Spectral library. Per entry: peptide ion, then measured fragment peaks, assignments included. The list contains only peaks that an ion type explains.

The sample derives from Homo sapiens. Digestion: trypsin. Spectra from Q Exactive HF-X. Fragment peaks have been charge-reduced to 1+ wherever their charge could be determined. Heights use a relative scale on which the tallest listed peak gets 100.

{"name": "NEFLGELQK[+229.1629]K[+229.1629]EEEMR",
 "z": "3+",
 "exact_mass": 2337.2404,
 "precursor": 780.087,
 "mzs": [230.171, 244.094, 1835.017, 120.081, 216.099, 306.160, 391.163, 1948.102, 175.120, 2338.259, 2095.172, 102.055, 226.083, 227.067, 2224.213, 435.204, 564.247, 824.979, 1648.950, 158.093],
 "intensities": [100, 65, 59, 50, 41, 37, 37, 35, 33, 24, 22, 19, 17, 9, 9, 8, 8, 6, 6, 6],
 "ion": ["tag ion", "b2", "y11", "imm(F)", "a2", "y2", "b3", "y12", "y1", "precursor", "y13", "imm(E)", "b2-H2O", "b2-NH3", "y14", "y3", "y4", "y9++", "y9", "y1-NH3"]}
Confidence: 99%

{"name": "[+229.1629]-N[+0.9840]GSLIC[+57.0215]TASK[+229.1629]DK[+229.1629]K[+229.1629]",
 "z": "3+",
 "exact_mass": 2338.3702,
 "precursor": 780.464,
 "mzs": [2339.387, 345.198, 230.171, 1995.196, 733.536, 1606.856, 376.277, 1292.855, 1624.971, 602.337, 1464.938, 715.422, 1363.892, 848.565, 489.252, 574.343],
 "intensities": [100, 42, 35, 28, 17, 8, 5, 4, 4, 4, 3, 3, 3, 1, 1, 1],
 "ion": ["precursor", "b1", "tag ion", "y12", "y2", "b11", "y1", "y5", "y8", "b4", "y7", "b5", "y6", "y3", "b3", "a4"]}
Confidence: 99%